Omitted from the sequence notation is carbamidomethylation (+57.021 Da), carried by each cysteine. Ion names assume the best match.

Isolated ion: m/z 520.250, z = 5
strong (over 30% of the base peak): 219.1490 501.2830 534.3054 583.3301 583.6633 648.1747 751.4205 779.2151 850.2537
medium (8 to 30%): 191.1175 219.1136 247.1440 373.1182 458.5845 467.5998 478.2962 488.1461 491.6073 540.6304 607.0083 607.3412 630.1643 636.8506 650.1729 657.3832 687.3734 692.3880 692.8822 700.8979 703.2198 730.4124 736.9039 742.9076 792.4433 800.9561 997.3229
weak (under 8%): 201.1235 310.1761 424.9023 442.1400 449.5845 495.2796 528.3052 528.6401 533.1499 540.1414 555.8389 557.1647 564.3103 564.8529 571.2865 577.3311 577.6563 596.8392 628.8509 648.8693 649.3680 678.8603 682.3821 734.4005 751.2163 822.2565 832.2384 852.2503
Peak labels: 310.18 y2 | 657.38 y10++ | 700.90 y11++ | 467.60 y11+++ | 751.42 y12++ | 501.28 y12+++ | 800.96 y13++ | 534.31 y13+++ | 583.33 y14+++ | 607.01 y15+++ | 373.12 b3 | 533.15 b4 | 648.17 b5 | 779.22 b6 | 850.25 b7 | 997.32 b8 | 555.84 y8-NH3++ | 648.87 y10-NH3++ | 692.39 y11-NH3++ | 742.91 y12-NH3++ | 792.44 y13-NH3++ | 630.16 b5-H2O | 832.24 b7-H2O | 751.22 a6 | 822.26 a7 | 191.12 int AF-CO | 201.12 int VT | 219.11 int AF | 219.15 int FV-CO | 247.14 int FV | 488.15 int PDCD | 583.66 y14+++ isotope | 607.34 y15+++ isotope | 649.37 y10-NH3++ isotope
Rank 1: CPDCDMAFVTSGELVRHRRYK
Confidence: 0.98
Elemental formula: C109H173N35O33S3
Matched intensity: 75%
Backbone bonds with an ion: 10 of 20
Organism: Homo sapiens
Residues the ladder does not order: C1-D3, G12-R19, Y20-K21

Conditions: Source species: Homo sapiens. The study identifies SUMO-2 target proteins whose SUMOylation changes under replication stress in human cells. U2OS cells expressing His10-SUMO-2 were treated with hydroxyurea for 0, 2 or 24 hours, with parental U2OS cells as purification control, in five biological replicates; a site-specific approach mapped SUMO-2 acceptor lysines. Conditions of this sample: strain: U2OS; treatment: hydroxyurea; time: 24 h; extract: His10-SUMO-2 conjugate purification (denaturing). Digest: trypsin. Note that fragmentation was by HCD.